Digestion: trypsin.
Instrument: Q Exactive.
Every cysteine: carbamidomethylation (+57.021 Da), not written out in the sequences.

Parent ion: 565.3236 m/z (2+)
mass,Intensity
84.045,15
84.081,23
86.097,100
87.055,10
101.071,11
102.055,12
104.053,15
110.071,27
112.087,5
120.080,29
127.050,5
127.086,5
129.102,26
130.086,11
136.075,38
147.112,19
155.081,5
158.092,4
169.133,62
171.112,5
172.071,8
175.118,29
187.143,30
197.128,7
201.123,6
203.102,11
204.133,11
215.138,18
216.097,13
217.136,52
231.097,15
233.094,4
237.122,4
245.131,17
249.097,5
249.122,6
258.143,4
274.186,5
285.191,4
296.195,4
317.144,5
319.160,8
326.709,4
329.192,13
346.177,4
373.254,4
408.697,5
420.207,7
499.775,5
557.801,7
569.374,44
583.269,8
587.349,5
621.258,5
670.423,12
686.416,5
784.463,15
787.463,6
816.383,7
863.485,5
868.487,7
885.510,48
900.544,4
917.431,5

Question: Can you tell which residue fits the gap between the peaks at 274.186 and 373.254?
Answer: Subtraction gives 99.068, which matches the residue mass of valine (V) (99.068).

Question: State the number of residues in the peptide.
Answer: It has 10 residues.

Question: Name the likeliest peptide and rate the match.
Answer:
1. LMTNTPVVVR 99%

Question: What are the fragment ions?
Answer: 86.097 Imm-L/I, 169.133 int PV-CO, 217.136 a2, 885.510 y8, 569.374 y5, 175.118 y1, 245.131 b2, 784.463 y7, 104.053 Imm-M, 216.097 int TN, 670.423 y6, 87.055 Imm-N, 197.128 int PV, 868.487 y8-NH3, 317.144 int TNT, 112.087 Imm-R-NH3, 499.775 y9-H2O 2+, 274.186 y2, 373.254 y3, 233.094 int MT, 326.709 y6-H2O 2+, 158.092 y1-NH3, 346.177 b3, 285.191 y5 2+, 296.195 int PVV

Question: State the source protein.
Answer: Pyrroline-5-carboxylate reductase (pycr1a, A0A671YRW2), residues 133 to 142.

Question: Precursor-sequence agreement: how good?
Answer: Compared with the calculated m/z (565.3235), the error amounts to +0.1 ppm.